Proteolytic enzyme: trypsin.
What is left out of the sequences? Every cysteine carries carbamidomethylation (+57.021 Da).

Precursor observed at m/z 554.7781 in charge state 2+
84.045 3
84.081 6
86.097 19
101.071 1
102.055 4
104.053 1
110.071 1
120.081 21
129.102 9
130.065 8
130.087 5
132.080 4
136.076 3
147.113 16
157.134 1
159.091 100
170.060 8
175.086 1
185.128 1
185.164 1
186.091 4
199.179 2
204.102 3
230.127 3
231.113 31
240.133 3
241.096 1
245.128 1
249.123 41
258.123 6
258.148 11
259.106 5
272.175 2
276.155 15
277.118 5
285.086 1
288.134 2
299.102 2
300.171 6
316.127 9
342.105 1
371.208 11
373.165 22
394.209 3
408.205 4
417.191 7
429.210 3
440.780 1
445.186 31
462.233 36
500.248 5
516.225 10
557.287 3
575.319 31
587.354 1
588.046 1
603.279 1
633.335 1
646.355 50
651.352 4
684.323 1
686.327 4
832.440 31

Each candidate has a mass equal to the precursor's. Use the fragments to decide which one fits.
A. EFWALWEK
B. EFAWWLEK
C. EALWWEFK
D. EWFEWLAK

Choice A (EFWALWEK). b and y ions that find a matching peak: 7 for A, 5 for B, 3 for C and 3 for D.

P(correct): 0.99
Annotated peaks:
- Imm-E-H2O, 84.045
- Imm-K-NH3, 84.081
- Imm-L/I, 86.097
- a1+, 102.055
- Imm-F, 120.081
- y1-H2O+, 129.102
- y1-NH3+, 130.087
- y1+, 147.113
- int AL-CO, 157.134
- Imm-W, 159.091
- int AL, 185.128
- int WA-CO, 230.127
- a2+, 249.123
- int WA, 258.123
- b2-H2O+, 259.106
- int LW-CO, 272.175
- y2+, 276.155
- b2+, 277.118
- int WE-CO, 288.134
- int LW, 300.171
- int WE, 316.127
- int WAL, 371.208
- y6-NH3++, 408.205
- int LWE, 429.210
- b3-H2O+, 445.186
- y3+, 462.233
- int ALWE, 500.248
- b4-H2O+, 516.225
- int WALW, 557.287
- y4+, 575.319
- y5+, 646.355
- y6+, 832.440